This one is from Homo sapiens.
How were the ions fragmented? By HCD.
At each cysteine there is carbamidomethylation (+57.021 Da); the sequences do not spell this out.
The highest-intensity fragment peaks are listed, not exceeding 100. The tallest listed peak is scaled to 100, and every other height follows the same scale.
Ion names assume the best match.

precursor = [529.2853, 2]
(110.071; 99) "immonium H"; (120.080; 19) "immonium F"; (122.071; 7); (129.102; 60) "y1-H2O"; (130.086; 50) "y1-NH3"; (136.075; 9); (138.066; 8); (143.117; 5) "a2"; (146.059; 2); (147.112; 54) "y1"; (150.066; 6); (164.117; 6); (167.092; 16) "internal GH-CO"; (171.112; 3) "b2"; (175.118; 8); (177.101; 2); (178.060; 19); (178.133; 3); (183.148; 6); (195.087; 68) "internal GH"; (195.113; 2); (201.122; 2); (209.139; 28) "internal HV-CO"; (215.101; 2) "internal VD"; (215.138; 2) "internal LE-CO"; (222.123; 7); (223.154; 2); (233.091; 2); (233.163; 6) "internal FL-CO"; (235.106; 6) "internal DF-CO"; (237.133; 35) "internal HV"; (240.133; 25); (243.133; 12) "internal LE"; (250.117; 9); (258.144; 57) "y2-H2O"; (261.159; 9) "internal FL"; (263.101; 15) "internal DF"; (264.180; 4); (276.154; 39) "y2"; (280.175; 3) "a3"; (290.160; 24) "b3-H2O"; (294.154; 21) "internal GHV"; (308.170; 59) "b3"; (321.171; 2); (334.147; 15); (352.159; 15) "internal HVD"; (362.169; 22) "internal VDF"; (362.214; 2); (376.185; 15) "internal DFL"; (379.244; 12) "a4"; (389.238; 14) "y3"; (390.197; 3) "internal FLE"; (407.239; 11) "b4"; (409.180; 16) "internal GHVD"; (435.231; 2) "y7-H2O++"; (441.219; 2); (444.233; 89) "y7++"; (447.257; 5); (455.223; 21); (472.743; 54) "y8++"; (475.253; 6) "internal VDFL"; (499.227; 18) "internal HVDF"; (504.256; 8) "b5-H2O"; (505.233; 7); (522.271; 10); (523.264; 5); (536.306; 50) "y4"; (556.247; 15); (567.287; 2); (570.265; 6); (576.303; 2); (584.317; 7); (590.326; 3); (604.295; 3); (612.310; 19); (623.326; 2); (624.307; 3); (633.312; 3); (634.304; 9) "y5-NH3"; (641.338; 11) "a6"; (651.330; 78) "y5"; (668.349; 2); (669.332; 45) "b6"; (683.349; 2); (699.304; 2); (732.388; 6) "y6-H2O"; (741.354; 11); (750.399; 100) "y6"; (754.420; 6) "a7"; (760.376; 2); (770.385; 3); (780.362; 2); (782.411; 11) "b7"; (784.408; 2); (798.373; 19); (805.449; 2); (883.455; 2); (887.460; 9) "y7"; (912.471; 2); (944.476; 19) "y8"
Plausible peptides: {"IGHVDFLEK": "almost certain"}
Chemical formula: C49H76N12O14; Calculated mass: 1056.5604 Da; Bond coverage: 8 of 8; From protein: Ethanolamine-phosphate cytidylyltransferase (PCYT2, Q99447); Neutral mass: 1056.556 Da; Residues the ladder does not order: none